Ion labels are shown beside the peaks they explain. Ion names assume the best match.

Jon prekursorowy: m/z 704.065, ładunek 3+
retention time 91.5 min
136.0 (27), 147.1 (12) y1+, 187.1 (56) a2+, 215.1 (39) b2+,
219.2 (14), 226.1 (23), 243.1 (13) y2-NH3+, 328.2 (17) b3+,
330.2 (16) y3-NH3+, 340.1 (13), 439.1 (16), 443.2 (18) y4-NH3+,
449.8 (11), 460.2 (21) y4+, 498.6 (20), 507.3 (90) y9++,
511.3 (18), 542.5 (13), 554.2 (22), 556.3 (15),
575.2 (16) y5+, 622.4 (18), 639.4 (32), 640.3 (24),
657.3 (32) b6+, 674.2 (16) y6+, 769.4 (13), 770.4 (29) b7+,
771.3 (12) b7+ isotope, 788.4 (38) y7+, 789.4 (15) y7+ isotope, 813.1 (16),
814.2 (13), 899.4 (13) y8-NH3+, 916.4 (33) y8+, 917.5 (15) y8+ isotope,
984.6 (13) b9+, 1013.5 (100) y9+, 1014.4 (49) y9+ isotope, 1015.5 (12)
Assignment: TILSNQIVDIPQNVDISLK (very strong, 99%)
Mods: none
Elemental formula: C93H160N24O31
Calculated monoisotopic mass: 2109.1681 Da
Share of listed intensity explained: 67%
Bond coverage: 12 of 18
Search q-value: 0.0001
Order taken from the database: T1-I2, S4-Q6, V8-D9, I16-L18

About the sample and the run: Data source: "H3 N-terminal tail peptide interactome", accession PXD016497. Organism: Xenopus laevis. Sample conditions: material: egg extract; extract: biotinylated H3.3 N-terminal tail peptide pull-down, streptavidin beads. The protease used was trypsin. These are HCD spectra acquired on Orbitrap Fusion. Fragment m/z values are accurate only to about 0.5.